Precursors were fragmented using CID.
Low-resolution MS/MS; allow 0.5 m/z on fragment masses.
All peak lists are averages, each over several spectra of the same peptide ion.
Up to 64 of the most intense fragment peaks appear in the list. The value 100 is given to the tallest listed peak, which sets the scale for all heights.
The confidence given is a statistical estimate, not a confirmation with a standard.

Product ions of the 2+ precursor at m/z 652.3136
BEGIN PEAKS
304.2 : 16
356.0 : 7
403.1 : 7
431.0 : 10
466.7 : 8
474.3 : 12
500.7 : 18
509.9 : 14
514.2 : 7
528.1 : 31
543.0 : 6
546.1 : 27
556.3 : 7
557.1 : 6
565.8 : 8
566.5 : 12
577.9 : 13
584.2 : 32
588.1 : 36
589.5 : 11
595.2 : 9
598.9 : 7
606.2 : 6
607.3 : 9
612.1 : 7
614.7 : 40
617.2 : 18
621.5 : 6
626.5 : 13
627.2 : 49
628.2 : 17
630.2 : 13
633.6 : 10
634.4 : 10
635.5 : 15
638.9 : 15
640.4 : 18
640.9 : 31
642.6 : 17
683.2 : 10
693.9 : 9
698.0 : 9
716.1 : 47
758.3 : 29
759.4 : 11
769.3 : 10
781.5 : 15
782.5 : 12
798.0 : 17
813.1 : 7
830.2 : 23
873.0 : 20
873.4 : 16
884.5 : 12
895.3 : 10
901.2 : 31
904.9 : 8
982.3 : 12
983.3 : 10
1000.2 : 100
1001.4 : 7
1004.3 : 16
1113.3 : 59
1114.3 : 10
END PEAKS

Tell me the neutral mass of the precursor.
1302.613 Da = 2 × (m/z − 1.00728).

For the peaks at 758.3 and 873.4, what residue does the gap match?
The residue mass of aspartate (D) is 115.0, which matches the gap of 115.1.

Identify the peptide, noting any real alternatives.
AEVMDVANAVLDG 99%

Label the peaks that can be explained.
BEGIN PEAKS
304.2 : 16 y3
356.0 : 7 none
403.1 : 7 none
431.0 : 10 b4
466.7 : 8 none
474.3 : 12 y5
500.7 : 18 none
509.9 : 14 none
514.2 : 7 none
528.1 : 31 b5-H2O
543.0 : 6 none
546.1 : 27 b5
556.3 : 7 none
557.1 : 6 none
565.8 : 8 none
566.5 : 12 none
577.9 : 13 none
584.2 : 32 none
588.1 : 36 y6
589.5 : 11 none
595.2 : 9 none
598.9 : 7 none
606.2 : 6 none
607.3 : 9 none
612.1 : 7 none
614.7 : 40 none
617.2 : 18 none
621.5 : 6 none
626.5 : 13 none
627.2 : 49 b6-H2O
628.2 : 17 b6-H2O isotope
630.2 : 13 none
633.6 : 10 none
634.4 : 10 none
635.5 : 15 none
638.9 : 15 none
640.4 : 18 none
640.9 : 31 none
642.6 : 17 none
683.2 : 10 none
693.9 : 9 none
698.0 : 9 b7-H2O
716.1 : 47 b7
758.3 : 29 y8
759.4 : 11 y8 isotope
769.3 : 10 none
781.5 : 15 none
782.5 : 12 none
798.0 : 17 none
813.1 : 7 b8-NH3
830.2 : 23 b8
873.0 : 20 none
873.4 : 16 y9
884.5 : 12 none
895.3 : 10 none
901.2 : 31 b9
904.9 : 8 none
982.3 : 12 b10-H2O
983.3 : 10 none
1000.2 : 100 b10
1001.4 : 7 none
1004.3 : 16 y10
1113.3 : 59 b11
1114.3 : 10 b11 isotope
END PEAKS